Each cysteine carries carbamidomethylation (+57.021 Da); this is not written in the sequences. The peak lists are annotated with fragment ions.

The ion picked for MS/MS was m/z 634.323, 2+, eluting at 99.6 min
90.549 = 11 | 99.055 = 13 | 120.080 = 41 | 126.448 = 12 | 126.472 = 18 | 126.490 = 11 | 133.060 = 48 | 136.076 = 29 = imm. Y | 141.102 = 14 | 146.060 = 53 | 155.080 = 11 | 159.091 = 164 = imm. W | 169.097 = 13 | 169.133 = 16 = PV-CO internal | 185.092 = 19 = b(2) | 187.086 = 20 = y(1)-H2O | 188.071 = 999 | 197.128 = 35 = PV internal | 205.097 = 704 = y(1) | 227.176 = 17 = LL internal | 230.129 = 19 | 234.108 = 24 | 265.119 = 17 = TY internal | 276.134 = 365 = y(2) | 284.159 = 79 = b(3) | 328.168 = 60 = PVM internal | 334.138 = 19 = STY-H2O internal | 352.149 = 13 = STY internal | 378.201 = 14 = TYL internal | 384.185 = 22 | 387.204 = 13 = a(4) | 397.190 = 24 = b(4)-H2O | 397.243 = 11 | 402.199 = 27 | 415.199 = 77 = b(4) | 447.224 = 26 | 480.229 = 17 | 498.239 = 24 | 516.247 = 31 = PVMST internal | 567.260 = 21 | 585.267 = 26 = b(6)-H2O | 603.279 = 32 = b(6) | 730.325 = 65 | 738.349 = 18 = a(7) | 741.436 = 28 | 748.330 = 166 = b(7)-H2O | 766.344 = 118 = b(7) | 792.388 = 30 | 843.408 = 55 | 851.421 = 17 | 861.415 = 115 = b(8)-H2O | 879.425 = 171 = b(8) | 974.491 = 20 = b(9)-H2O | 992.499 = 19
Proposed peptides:
1. SPVMSTYLLAW (good, 95%)
Modifications: none
Chemical formula: C60H90N12O16S
Calculated monoisotopic mass: 1266.6318 Da
Matched intensity: 59%
Bonds covered: 8 of 10
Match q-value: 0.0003
Taxon: Sordaria macrospora
Neutral mass: 1266.631 Da
Residues whose order the peaks leave open: S1-P2, S5-T6

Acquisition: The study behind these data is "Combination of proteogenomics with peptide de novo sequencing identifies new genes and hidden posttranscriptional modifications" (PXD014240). The sample was taken from Sordaria macrospora. Conditions of this sample: strain: R19027 (wild type); genotype: wild type; genome: PRJNA391581; material: mycelium; time: 7 days; medium: BMM liquid medium; method: trypsin digestion, pH 8. Digestion protease: trypsin.